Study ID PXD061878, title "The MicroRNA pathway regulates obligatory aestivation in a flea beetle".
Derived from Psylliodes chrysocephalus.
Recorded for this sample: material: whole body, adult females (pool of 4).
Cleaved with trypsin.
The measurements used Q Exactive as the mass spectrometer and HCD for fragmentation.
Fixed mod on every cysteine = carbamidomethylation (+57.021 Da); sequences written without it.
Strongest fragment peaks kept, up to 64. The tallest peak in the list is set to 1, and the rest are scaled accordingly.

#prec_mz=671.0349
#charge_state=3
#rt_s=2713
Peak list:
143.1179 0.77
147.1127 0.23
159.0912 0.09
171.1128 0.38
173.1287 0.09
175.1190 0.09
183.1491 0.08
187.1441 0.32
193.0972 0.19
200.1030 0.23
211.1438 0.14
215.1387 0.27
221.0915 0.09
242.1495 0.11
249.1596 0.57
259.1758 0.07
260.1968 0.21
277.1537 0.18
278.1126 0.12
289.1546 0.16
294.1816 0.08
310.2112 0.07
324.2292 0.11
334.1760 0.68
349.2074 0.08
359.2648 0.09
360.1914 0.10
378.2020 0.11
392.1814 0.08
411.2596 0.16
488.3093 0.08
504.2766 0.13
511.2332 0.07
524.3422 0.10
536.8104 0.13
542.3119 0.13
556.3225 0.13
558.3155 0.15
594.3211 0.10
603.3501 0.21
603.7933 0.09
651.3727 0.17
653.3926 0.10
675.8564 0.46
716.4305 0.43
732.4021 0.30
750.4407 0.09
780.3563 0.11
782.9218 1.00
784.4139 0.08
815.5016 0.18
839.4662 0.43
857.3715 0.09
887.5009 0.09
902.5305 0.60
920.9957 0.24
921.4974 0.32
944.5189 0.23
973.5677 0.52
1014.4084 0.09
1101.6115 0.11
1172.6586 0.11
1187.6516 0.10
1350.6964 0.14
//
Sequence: GLYITIYDKGHVYEVLK
Confidence: very strong, 99%
Molecular formula: C96H147N21O26
Monoisotopic mass: 2010.0826 Da
Share of listed intensity explained: 60%
Bonds covered: 15 of 16
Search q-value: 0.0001
Source protein: Malic enzyme (PSYICH_LOCUS2304, A0A9P0CJJ4)
Residues: 192-208
Order not fixed by the main ion series: G1-L2
Ions assigned: 147.1127 (y1), 260.1968 (y2), 359.2648 (y3), 488.3093 (y4), 651.3727 (y5), 750.4407 (y6), 887.5009 (y7), 944.5189 (y8), 536.8104 (y9²⁺), 1187.6516 (y10), 594.3211 (y10²⁺), 1350.6964 (y11), 675.8564 (y11²⁺), 732.4021 (y12²⁺), 782.9218 (y13²⁺), 839.4662 (y14²⁺), 920.9957 (y15²⁺), 171.1128 (b2), 334.1760 (b3), 143.1179 (a2), 187.1441 (int(IT-CO)), 215.1387 (int(IT)), 249.1596 (int(LY-CO)), 277.1537 (int(LY)), 360.1914 (int(YIT-H2O)), 378.2020 (int(YIT)), 392.1814 (int(IYD)), 921.4974 (y15²⁺ iso1)
Probable co-eluting peptide: GIAQASVIVEVTR, 2+, precursor 671.89. Ions: 175.1190 (y1), 242.1495 (b3), 504.2766 (y4), 603.3501 (y5), 716.4305 (y6), 815.5016 (y7), 902.5305 (y8), 973.5677 (y9), 1172.6586 (y11)